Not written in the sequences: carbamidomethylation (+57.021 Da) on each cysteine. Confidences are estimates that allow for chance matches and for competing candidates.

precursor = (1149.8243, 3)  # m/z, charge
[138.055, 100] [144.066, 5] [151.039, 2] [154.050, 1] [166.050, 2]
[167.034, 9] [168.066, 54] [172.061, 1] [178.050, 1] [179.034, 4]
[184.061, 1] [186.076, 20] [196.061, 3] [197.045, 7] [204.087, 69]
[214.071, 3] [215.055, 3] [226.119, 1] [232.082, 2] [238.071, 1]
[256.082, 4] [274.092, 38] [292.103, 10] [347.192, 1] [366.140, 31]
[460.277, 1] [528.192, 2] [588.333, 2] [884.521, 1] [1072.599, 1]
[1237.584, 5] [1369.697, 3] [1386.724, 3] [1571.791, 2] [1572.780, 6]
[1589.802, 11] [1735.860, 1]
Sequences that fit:
* QELN[+2059.7349]NSLQLAEK at M+1, probability 0.90
Mods: an N-glycan of composition HexNAc4Hex5Fuc1NeuAc1 on N4
Formula: C137H228N22O79
Monoisotopic mass: 3445.4500 Da
Bond coverage: 3 of 11
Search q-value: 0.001
Peaks accounted for: HexNAc fragment oxonium = 138.06, HexNAc oxonium = 204.09, HexNAc-2H2O oxonium = 168.07, NeuAc-H2O oxonium = 274.09, HexHexNAc oxonium = 366.14, HexNAc-H2O oxonium = 186.08, Y1 = 1589.80, NeuAc oxonium = 292.10, HexNAc fragment oxonium = 144.07, Y0 = 1386.72, y5 = 588.33, Hex2HexNAc oxonium = 528.19, Y1+Fuc = 1735.86, y4 = 460.28, y3 = 347.19

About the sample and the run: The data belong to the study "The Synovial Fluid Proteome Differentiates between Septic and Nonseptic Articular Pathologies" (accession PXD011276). This sample is of Equus caballus origin. Recorded for this sample: material: synovial fluid; health: osteochondrosis; extract: ProteoMiner low-abundance protein enrichment, on-bead tryptic digest. The peptides result from digestion with trypsin. Acquired on Q Exactive.